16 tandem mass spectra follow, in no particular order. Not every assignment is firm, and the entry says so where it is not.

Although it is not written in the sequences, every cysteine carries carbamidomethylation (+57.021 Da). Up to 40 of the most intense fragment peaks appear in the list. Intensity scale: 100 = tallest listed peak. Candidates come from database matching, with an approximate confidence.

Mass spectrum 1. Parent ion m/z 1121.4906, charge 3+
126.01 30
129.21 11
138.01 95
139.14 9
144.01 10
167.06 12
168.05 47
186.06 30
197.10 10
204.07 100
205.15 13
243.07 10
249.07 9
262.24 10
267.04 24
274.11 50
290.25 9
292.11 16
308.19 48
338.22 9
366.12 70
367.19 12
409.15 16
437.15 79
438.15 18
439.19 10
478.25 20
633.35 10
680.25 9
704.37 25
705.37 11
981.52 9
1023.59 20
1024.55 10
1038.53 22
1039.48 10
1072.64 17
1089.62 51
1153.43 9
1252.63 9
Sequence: none found

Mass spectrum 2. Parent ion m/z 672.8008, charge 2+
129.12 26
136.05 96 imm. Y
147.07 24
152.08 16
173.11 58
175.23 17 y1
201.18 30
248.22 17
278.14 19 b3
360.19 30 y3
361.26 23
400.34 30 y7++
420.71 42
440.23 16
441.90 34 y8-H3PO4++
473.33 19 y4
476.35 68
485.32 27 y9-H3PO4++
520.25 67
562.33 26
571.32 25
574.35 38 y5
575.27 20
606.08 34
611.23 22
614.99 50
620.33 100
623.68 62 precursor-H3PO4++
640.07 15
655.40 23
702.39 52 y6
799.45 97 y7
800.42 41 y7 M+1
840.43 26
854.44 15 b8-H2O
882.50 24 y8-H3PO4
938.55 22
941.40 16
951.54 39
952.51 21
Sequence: GGYST(+79.97)PQTLANR
Confidence: 0.90
Close rivals: GGYS(+79.97)TPQTLANR (prob. 0.05)
Localization is not certain.

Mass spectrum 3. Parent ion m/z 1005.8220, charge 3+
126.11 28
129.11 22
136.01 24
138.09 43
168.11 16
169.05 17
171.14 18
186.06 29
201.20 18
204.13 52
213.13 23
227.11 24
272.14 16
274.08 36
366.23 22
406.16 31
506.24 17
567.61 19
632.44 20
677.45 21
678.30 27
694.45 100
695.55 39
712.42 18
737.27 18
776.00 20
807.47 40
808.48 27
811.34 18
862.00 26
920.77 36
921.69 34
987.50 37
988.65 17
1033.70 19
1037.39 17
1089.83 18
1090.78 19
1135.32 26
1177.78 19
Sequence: unassigned

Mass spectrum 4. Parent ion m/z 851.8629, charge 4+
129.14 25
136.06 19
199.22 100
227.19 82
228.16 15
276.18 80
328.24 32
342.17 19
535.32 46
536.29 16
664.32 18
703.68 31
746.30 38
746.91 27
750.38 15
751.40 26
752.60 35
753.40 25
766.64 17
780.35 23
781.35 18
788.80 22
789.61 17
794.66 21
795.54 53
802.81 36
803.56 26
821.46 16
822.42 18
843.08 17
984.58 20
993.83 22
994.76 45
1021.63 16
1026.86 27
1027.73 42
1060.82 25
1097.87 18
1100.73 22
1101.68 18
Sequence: unidentified

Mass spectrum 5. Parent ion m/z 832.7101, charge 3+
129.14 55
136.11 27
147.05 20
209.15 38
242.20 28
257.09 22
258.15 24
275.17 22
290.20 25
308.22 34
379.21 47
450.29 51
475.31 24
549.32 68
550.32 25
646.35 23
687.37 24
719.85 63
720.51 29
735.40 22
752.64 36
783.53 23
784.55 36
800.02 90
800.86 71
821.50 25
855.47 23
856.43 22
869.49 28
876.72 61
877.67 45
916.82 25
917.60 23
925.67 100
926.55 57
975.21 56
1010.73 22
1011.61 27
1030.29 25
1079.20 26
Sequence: no confident match

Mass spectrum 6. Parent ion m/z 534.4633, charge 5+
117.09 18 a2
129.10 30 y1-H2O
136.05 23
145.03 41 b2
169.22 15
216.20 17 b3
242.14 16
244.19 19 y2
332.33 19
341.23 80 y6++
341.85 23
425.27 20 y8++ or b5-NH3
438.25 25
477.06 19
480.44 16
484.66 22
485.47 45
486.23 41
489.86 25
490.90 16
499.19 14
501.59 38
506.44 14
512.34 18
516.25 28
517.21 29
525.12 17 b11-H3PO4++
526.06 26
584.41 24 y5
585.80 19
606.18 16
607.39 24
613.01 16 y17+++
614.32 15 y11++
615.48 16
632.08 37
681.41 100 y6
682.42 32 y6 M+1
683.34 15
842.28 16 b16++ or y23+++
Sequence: SGAILHSS(+79.97)PESASHQLHPAPPDKPK
Confidence: 0.55
Close rivals: SGAILHSSPES(+79.97)ASHQLHPAPPDKPK (prob. 0.20); SGAILHS(+79.97)SPESASHQLHPAPPDKPK (prob. 0.15); SGAILHSSPESAS(+79.97)HQLHPAPPDKPK (prob. 0.10)
Localization is not certain.

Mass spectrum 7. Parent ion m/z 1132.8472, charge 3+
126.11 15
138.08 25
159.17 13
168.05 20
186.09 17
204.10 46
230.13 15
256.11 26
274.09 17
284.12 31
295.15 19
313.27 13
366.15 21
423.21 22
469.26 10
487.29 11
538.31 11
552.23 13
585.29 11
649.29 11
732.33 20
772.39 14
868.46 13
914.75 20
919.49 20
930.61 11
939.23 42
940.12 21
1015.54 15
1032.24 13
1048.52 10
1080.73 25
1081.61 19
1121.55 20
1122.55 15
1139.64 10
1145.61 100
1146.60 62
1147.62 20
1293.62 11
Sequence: not identified

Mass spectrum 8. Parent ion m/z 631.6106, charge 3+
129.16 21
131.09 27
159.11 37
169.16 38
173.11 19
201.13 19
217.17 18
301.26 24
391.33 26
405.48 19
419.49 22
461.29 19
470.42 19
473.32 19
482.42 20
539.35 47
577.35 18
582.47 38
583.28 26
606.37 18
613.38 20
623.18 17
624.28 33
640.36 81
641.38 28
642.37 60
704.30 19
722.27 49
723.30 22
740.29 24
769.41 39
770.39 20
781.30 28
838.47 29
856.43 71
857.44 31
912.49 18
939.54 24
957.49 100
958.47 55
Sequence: unidentified

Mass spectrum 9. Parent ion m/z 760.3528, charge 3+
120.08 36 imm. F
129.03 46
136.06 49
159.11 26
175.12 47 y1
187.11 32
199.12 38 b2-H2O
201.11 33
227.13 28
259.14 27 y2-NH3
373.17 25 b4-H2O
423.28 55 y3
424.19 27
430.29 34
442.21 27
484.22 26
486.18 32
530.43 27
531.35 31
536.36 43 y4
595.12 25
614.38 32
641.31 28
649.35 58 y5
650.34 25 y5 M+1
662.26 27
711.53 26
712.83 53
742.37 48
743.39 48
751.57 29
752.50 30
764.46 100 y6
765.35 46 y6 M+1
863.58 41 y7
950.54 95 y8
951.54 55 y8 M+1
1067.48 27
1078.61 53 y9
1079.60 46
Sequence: DTSSS(+79.97)PTTGSTVQSVDLIFTR
Confidence: 0.25
Close rivals: DT(+79.97)SSSPTTGSTVQSVDLIFTR (prob. 0.15); DTS(+79.97)SSPTTGSTVQSVDLIFTR (prob. 0.15); DTSS(+79.97)SPTTGSTVQSVDLIFTR (prob. 0.10)
Localization is not certain.

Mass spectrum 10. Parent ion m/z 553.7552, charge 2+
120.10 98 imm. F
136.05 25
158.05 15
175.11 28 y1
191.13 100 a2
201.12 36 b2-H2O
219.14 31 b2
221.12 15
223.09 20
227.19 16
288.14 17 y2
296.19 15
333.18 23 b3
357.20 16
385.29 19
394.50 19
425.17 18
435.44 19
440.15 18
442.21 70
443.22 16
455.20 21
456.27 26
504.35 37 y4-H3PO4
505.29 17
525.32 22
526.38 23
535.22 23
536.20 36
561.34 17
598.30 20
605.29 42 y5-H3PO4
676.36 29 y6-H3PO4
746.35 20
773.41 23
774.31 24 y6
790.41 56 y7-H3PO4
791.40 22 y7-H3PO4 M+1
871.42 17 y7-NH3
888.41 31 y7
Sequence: AFNATS(+79.97)FLR
Confidence: 0.95

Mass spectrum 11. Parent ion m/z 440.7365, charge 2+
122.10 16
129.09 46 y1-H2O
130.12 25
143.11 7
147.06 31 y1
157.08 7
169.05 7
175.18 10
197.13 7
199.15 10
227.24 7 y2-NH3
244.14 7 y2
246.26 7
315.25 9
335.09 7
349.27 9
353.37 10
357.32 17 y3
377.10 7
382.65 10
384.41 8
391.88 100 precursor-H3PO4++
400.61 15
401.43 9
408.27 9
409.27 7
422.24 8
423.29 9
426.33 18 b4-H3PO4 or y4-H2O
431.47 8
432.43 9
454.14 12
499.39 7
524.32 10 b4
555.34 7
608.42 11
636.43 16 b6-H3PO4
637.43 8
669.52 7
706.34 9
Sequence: S(+79.97)RLSLPK
Confidence: 0.90
Close rivals: SRLS(+79.97)LPK (prob. 0.05)
Localization is not certain.

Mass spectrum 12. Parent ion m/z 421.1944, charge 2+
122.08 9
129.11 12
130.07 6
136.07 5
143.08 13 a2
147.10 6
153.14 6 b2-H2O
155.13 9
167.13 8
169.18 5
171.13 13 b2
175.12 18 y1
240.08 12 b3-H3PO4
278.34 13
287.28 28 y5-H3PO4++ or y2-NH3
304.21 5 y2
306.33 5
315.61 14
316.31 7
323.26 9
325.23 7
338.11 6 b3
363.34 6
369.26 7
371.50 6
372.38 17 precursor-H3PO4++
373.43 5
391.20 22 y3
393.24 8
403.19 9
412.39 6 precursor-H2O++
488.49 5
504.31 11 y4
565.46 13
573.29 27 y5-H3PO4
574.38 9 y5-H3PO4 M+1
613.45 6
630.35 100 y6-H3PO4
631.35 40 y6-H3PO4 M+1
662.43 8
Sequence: LGS(+79.97)LSER
Confidence: 0.90

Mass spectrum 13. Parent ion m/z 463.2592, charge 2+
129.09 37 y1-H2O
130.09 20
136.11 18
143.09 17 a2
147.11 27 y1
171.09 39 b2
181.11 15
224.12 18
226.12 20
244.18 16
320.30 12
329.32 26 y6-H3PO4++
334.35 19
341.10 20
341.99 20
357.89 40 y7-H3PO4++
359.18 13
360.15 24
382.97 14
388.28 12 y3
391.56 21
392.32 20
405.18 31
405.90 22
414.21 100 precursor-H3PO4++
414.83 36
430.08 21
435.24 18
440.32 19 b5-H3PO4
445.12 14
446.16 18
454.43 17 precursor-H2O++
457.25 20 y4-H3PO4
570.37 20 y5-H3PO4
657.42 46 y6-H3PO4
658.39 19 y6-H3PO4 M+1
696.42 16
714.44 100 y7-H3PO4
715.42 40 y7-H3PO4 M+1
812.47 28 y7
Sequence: LGSLS(+79.97)LKK
Confidence: 0.80
Close rivals: LGS(+79.97)LSLKK (prob. 0.20)
Localization is not certain.

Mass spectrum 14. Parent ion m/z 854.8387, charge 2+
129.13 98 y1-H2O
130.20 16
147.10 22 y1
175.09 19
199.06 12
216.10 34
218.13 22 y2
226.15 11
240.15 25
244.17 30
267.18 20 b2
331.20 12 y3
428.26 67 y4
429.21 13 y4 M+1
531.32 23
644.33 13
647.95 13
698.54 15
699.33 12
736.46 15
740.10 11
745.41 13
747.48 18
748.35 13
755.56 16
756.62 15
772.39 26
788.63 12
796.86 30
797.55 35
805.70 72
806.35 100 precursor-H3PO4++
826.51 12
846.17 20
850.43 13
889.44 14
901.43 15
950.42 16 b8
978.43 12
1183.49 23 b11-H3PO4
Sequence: HEDGT(+79.97)QSDSEDPLAK
Confidence: 0.45
Close rivals: HEDGTQSDS(+79.97)EDPLAK (prob. 0.30); HEDGTQS(+79.97)DSEDPLAK (prob. 0.25)
Localization is not certain.

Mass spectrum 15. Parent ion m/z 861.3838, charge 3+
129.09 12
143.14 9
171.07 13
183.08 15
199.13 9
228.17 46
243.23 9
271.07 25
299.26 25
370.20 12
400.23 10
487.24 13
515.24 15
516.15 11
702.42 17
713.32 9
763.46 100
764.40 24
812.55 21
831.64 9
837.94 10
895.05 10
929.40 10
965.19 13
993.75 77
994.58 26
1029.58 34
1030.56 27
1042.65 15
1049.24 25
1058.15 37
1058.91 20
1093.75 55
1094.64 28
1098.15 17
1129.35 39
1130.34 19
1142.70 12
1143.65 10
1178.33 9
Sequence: no peptide assigned

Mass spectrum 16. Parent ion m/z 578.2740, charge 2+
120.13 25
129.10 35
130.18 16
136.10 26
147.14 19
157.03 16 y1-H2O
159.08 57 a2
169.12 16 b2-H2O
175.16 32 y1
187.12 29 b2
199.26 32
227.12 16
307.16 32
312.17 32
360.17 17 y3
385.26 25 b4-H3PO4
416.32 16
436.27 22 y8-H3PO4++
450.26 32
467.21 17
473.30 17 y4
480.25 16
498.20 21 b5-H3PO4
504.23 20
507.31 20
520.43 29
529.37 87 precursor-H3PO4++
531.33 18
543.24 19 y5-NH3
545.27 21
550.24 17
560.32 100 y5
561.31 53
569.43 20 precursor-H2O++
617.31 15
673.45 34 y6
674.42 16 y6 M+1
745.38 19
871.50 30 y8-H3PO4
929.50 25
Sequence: SVS(+79.97)ELSLQGR
Confidence: 0.98

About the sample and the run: Species of origin: Homo sapiens. Acquisition instrument: Orbitrap Fusion Lumos. Fragments were measured at unit resolution, so match them within 0.5 m/z.